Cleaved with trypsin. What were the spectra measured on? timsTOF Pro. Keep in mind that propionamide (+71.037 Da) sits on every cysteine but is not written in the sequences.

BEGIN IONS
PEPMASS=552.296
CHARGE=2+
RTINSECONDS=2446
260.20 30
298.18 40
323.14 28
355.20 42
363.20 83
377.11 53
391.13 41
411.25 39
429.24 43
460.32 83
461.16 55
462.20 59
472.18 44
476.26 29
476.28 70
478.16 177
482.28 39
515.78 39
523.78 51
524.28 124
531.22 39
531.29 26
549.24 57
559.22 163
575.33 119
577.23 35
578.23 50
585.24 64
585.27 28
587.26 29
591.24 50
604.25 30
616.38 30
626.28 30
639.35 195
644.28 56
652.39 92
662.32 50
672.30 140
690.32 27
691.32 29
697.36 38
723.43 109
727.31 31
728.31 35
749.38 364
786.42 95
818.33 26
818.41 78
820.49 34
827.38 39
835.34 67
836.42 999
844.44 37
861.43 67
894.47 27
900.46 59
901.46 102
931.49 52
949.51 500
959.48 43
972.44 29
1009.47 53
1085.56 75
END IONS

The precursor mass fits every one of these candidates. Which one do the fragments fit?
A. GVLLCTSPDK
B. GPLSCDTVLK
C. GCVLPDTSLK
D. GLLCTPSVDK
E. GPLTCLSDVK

B: GPLSCDTVLK. Matched b and y fragment ions: 1 for A, 9 for B, 2 for C, 1 for D and 3 for E.

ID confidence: confident
Peak annotations: 260.20: y(2) | 460.32: y(4) | 575.33: y(5) | 749.38: y(6) | 836.42: y(7) | 949.51: y(8) | 523.78: y(9)++ | 355.20: b(4) | 644.28: b(6) | 818.41: y(7)-H2O | 931.49: y(8)-H2O | 727.31: b(7)-H2O | 391.13: int CDT | 429.24: int DTVL | 478.16: int SCDT